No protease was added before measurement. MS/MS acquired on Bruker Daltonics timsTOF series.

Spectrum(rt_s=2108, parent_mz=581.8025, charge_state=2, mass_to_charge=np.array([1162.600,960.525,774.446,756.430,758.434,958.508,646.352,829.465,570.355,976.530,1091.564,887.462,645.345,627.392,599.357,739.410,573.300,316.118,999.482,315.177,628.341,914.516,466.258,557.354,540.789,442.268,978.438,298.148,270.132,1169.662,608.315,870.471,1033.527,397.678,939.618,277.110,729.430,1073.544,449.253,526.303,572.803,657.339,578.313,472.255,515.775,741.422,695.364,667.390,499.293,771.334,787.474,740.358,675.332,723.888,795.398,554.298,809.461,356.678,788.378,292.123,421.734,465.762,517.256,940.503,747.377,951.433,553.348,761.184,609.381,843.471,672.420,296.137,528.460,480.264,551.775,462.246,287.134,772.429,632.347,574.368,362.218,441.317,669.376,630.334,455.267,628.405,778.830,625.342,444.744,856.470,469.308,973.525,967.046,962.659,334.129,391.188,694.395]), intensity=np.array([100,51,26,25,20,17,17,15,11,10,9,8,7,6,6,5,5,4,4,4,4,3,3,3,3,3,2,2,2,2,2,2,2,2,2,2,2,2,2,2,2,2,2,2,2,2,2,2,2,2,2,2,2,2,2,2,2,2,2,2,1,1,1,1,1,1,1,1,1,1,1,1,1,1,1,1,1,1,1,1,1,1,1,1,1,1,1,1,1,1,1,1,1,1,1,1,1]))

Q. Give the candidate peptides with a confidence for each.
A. AMWKKLAEW
Match confidence: 99%
Other possibilities: none in contention

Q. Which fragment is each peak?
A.
646.352  y5
774.446  y6 +K
960.525  y7 +W
1091.564  y8 +M
517.256  b4
645.345  b5 +K
758.434  b6 +L
829.465  b7 +A
958.508  b8 +E
756.430  y6-H2O
472.255  y7-NH3^2
1073.544  y8-H2O
940.503  b8-H2O
572.803  prec-H2O^2
1162.600  prec
315.177  internal-WK
441.317  internal-KKLA
442.268  internal-KLAE